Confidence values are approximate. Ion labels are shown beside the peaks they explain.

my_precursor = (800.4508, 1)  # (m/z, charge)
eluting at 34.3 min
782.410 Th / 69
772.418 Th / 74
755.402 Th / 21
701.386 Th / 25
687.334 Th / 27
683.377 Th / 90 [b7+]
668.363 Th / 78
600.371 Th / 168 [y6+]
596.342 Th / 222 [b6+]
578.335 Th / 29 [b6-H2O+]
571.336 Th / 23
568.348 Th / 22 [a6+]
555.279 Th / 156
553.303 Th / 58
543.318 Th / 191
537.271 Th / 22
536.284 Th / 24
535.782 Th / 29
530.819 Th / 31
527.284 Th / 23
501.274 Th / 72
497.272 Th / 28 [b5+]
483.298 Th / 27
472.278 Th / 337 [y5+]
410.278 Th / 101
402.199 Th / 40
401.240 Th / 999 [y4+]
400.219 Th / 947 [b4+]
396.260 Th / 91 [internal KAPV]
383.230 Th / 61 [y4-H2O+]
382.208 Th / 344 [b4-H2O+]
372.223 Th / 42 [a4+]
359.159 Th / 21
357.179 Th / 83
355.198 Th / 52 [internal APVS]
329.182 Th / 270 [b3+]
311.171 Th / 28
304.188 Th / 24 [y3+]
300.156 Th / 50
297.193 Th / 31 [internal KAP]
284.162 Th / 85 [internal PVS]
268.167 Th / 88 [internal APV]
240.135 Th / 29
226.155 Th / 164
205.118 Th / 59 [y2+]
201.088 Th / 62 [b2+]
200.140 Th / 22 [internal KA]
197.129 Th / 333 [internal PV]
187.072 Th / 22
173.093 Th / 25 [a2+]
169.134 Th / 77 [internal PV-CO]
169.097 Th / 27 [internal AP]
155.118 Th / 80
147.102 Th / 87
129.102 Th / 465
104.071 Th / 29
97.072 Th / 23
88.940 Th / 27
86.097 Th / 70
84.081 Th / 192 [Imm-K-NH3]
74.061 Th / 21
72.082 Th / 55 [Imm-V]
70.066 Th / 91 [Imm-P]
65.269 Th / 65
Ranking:
* AEKAPVSV: 99%
Modified residues: none | Chemical formula: C35H61N9O12 | Precursor error: -0.6 ppm | Intensity explained: 67% | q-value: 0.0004 | From protein: Transforming acidic coiled-coil-containing protein 1 (TACC1, O75410) | Location: 578-585 | Species: Homo sapiens | Neutral mass: 799.444 Da | Residues whose order the peaks leave open: A1-E2

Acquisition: Biological source: Homo sapiens. These are peptides measured without any protease digest. Fragmentation by HCD; spectra measured on Q Exactive.